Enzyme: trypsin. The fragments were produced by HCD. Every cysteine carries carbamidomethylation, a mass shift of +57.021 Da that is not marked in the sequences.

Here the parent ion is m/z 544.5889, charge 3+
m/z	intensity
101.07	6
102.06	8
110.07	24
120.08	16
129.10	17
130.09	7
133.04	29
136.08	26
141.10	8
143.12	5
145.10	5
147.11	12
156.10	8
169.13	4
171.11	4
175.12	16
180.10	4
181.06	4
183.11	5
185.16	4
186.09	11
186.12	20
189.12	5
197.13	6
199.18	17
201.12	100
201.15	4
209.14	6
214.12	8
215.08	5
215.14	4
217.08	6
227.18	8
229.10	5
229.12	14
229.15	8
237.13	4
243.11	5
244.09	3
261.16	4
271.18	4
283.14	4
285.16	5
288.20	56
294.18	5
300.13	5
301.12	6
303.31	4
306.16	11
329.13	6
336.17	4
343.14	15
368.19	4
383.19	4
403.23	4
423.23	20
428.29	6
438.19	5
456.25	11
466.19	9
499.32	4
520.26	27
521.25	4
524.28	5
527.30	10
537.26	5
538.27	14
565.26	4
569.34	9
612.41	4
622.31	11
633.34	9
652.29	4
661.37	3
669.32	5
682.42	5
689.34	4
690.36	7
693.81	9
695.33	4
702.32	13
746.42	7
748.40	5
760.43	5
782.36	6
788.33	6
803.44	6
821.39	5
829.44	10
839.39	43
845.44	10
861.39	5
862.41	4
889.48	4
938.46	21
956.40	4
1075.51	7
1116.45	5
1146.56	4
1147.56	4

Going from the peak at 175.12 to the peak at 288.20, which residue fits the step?
Spacing 113.08 -> leucine or isoleucine (L/I), residue mass 113.08.

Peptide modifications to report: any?
No, none.

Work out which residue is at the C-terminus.
The residue is arginine (R).

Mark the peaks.
175.12 → y1+ +R
288.20 → y2+ +L
403.23 → y3+ +D
695.33 → y5+ +YE
782.36 → y6+ +S
839.39 → y7+ +G
938.46 → y8+ +V
1075.51 → y9+ +H
538.27 → y9++
1146.56 → y10+ +A
622.31 → y11++ +P
702.32 → y12++ +C
229.12 → b2+ +DI
271.18 → y2-NH3+
821.39 → y7-H2O+
565.26 → y10-NH3++
693.81 → y12-NH3++
201.12 → a2+
209.14 → int(HV-CO)
237.13 → int(HV)
306.16 → int(PAH)
329.13 → int(CPA)
466.19 → int(CPAH)
102.06 → imm. E
110.07 → imm. H
133.04 → imm. C(cam)
136.08 → imm. Y
1147.56 → y10+ isotope

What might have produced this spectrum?
1) DICPAHVGSYEDLR | near certain

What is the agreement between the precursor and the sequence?
Since the calculated m/z is 544.5876, the error works out to +2.4 ppm.

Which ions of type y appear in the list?
y1, y2, y3, y5, y6, y7, y8, y9, y10, y11 and y12.

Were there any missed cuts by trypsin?
It has none.